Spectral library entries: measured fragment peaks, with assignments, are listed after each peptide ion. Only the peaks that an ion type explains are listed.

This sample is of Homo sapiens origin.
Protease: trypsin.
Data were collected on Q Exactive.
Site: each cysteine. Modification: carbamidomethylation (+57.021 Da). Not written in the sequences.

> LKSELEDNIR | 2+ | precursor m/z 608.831
  102.055 = 5 E immonium
  112.087 = 4 R-NH3 immonium
  175.119 = 16 y1+
  225.159 = 5 b2-NH3+
  242.186 = 24 b2+
  311.208 = 3 b3-H2O+
  329.217 = 4 b3+
  402.245 = 13 y3+
  517.271 = 6 y4+
  552.286 = 19 y9++
  599.823 = 5 parent-H2O++
  600.318 = 3 parent-NH3++
  646.315 = 13 y5+
  759.399 = 15 y6+
  888.440 = 14 y7+
  957.463 = 7 y8-H2O+
  975.473 = 100 y8+
Confidence in the match: firm, 99%

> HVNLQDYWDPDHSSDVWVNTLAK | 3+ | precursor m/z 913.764
  110.072 = 100 H immonium
  129.103 = 25 y1-H2O+
  130.087 = 12 y1-NH3+
  136.076 = 9 Y immonium
  147.113 = 18 y1+
  159.092 = 26 W immonium
  200.139 = 4 y2-H2O+
  209.140 = 81 a2+
  216.098 = 4 internal-NT
  218.150 = 28 y2+
  225.099 = 5 internal-HS
  237.134 = 84 b2+
  331.235 = 9 y3+
  333.166 = 19 b3-H2O+
  350.146 = 4 internal-PDH
  351.178 = 8 b3+
  432.282 = 7 y4+
  436.265 = 4 a4+
  437.177 = 3 internal-PDHS
  464.263 = 11 b4+
  546.324 = 15 y5+
  592.320 = 9 b5+
  645.394 = 9 y6+
  678.846 = 10 y12++
  707.342 = 23 b6+
  775.881 = 10 y14-H2O++
  784.892 = 25 y14++
  831.469 = 13 y7+
  842.397 = 8 y15++
  870.413 = 10 b7+
  905.381 = 7 b15++
  908.091 = 10 parent-NH3+++
  930.535 = 8 y8+
  954.906 = 9 b16++
  1016.974 = 4 y17++
  1047.940 = 8 b17++
  1097.494 = 6 b18++
  1132.581 = 8 y10+
  1154.500 = 7 b19++
  1171.512 = 29 b9+
  1196.514 = 5 b20-NH3++
  1219.627 = 16 y11+
  1243.574 = 3 y21-NH3++
  1252.082 = 14 y21++
  1383.602 = 6 b11+
  1568.753 = 12 y14+
Confidence in the match: firm, 99%

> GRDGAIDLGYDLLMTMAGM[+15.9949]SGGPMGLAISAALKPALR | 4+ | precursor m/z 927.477
  104.054 = 18 M immonium
  136.076 = 33 Y immonium
  175.119 = 16 y1+
  201.123 = 9 internal-IS
  205.101 = 10 internal-MT-CO
  215.085 = 4 internal-MT-H2O
  229.119 = 10 internal-ID
  233.096 = 12 internal-MT
  336.118 = 10 internal-GYD
  449.203 = 15 internal-DLGY
  456.294 = 100 y4+
  567.261 = 11 b11++
  570.297 = 13 b6+
  584.386 = 24 y5+
  623.803 = 13 b12++
  640.908 = 9 y13++
  667.316 = 4 b7-H2O+
  680.346 = 12 b13++
  685.329 = 23 b7+
  697.471 = 11 y6+
  754.951 = 17 y15++
  768.508 = 16 y7+
  783.463 = 22 y16++
  787.383 = 12 b15-H2O++
  796.386 = 10 b15++
  798.409 = 11 b8+
  811.976 = 27 y17++
  839.546 = 12 y8+
  855.480 = 36 y18++
  925.520 = 17 y20-CH4SO++
  957.518 = 63 y20++
  993.037 = 39 y21++
  1018.503 = 10 b10+
  1026.562 = 4 y22-CH4SO++
  1039.674 = 21 y10+
  1058.553 = 17 y22++
  1109.073 = 12 y23++
  1110.710 = 31 y11+
  1133.523 = 32 b11+
  1223.780 = 6 y12+
  1246.620 = 25 b12+
  1280.817 = 20 y13+
  1359.687 = 25 b13+
  1490.727 = 11 b14+
Confidence in the match: firm, 98%